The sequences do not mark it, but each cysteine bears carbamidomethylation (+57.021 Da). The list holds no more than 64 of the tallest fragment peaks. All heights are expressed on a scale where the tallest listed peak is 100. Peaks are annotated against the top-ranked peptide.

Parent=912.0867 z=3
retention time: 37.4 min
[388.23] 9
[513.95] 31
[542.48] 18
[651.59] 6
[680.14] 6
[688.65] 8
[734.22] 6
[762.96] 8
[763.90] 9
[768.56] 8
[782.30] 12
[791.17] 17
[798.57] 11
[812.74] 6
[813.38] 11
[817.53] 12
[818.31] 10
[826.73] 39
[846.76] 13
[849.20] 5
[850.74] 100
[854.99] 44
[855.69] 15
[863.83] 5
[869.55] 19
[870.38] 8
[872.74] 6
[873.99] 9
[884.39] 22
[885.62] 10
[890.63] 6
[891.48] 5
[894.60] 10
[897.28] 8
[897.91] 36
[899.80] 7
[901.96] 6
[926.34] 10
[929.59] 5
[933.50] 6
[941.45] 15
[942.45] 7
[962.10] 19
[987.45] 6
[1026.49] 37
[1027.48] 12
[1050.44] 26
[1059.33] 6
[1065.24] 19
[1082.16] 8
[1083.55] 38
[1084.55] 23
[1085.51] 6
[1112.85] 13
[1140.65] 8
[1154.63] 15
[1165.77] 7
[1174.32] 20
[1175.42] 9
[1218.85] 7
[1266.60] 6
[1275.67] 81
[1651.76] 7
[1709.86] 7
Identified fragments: 854.99 b18^2; 1026.49 y12; 1154.63 b11; 1027.48 y12 M+1; 782.30 b7-17; 762.96 b16^2
Assignment: GFGSFRFPSGNQGGAGPSQGSGGGTGGSVY [tentative, 60%]; else none of these [tentative, 40%]
Precursor neutral mass: 2733.238 Da

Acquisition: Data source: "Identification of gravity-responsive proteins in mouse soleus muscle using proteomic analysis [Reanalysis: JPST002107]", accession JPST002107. The biological source of the sample is Mus musculus. Peptides were produced with trypsin as the protease. Spectra were recorded on LTQ Orbitrap Elite using CID fragmentation. The fragment scans are low resolution (about ±0.5 m/z).